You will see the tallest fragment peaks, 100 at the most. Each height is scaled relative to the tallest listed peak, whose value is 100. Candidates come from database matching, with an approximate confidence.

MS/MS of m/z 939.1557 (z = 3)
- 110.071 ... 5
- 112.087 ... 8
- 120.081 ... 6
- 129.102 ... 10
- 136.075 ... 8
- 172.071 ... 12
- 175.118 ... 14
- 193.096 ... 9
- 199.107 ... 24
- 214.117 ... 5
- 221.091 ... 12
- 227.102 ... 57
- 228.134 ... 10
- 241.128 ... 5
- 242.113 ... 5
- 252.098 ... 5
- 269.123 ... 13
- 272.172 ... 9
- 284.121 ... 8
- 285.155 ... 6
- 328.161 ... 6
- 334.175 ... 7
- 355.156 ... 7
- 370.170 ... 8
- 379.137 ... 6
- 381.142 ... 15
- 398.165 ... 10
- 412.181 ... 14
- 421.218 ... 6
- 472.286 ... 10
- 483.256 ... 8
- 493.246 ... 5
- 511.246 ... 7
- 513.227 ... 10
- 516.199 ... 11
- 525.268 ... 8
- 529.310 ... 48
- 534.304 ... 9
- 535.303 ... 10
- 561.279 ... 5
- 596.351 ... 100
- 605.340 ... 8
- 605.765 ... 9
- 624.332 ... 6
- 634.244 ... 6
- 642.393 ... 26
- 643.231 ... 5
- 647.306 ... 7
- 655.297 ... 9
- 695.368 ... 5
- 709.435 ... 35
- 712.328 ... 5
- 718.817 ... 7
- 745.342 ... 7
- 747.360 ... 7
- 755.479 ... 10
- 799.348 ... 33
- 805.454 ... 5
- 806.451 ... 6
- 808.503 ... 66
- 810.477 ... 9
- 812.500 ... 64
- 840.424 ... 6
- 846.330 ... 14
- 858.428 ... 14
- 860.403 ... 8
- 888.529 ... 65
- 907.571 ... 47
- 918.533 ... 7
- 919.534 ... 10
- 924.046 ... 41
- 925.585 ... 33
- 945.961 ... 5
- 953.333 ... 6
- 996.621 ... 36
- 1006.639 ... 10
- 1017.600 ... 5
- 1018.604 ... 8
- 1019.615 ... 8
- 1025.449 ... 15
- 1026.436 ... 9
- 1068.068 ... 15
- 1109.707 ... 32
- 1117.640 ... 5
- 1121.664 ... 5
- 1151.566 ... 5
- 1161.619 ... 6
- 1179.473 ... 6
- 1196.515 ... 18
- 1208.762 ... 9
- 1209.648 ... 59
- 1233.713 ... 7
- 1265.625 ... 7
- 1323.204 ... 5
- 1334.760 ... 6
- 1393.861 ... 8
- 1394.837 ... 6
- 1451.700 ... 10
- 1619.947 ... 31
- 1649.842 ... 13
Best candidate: GNPEPSVHC[+47.9847]ARPEGGAVLALGLLGPVTR 85%
Bond coverage: 18 of 27
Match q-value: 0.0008
Protein match: Intercellular adhesion molecule 5 (Icam5, Q60625)
Measured neutral mass: 2814.445 Da
Matched peaks: 175.118 (y1) | 472.286 (y4) | 529.310 (y5) | 642.393 (y6) | 755.479 (y7) | 812.500 (y8) | 925.585 (y9) | 996.621 (y10) | 1109.707 (y11) | 1208.762 (y12) | 1393.861 (y15) | 1619.947 (y17) | 810.477 (y17^2) | 888.529 (y18^2) | 924.046 (y19^2) | 1068.068 (y21^2) | 1209.648 (y24^2) | 172.071 (b2) | 269.123 (b3) | 398.165 (b4) | 1196.515 (b11) | 228.134 (y4-NH3^2) | 907.571 (y9-H2O) | 252.098 (b3-NH3) | 381.142 (b4-NH3) | 1179.473 (b11-NH3) | 241.128 (a3) | 370.170 (a4) | 199.107 (PE-CO internal) | 227.102 (PE internal) | 285.155 (GGAV internal) | 379.137 (C[+47.9847]AR internal) | 412.181 (PEGGA internal) | 421.218 (PSVH internal) | 516.199 (HC[+47.9847]AR internal) | 110.071 (immonium H) | 112.087 (immonium R-NH3)

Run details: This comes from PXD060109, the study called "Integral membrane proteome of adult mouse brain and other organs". The analysed material came from Mus musculus. The sample: genotype: wild type; material: forebrain; extract: integral membrane fraction (carbonate-extracted); time: adult. The protease here was trypsin.